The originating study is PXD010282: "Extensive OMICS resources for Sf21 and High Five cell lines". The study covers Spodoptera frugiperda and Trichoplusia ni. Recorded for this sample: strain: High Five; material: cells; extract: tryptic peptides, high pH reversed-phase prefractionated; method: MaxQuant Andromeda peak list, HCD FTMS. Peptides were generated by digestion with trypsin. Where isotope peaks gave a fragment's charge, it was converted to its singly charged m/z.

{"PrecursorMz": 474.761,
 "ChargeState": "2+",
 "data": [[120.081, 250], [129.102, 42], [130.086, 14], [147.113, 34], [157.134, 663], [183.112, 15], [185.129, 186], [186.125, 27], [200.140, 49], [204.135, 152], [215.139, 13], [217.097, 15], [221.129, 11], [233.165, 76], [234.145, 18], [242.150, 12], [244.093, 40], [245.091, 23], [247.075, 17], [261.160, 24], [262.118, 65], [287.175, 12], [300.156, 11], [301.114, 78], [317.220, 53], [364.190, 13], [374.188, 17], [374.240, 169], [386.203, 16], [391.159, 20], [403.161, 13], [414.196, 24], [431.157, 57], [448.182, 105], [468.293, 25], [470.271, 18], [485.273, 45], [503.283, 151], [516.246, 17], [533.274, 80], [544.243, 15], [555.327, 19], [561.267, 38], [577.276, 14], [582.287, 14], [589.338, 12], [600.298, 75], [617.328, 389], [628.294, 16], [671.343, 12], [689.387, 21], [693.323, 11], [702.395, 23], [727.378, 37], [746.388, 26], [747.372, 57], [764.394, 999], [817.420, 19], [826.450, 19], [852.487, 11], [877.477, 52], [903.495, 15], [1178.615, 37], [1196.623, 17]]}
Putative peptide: ALFNEGIGK (secure)
Modified residues: none
Chemical formula: C43H69N11O13
Explained intensity: 84%
Bonds covered: 8 of 8
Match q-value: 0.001
Neutral mass: 947.507 Da
Assigned peaks: 764.394 y7, 157.134 a2, 617.328 y6, 120.081 imm(F), 185.129 b2, 374.240 y4, 204.135 y2, 503.283 y5, 448.182 FNEG internal, 301.114 NEG internal, 233.165 LF-CO internal, 600.298 y6-NH3, 262.118 FN internal, 747.372 y7-NH3, 317.220 y3, 877.477 y8, 485.273 y5-H2O, 129.102 y1-H2O, 244.093 NE internal, 727.378 b7-H2O, 147.113 y1, 186.125 y2-H2O, 746.388 y7-H2O, 414.196 NEGI internal, 261.160 LF internal, 391.159 FNE internal, 374.188 y7-NH3(2+), 130.086 y1-NH3, 300.156 EGI internal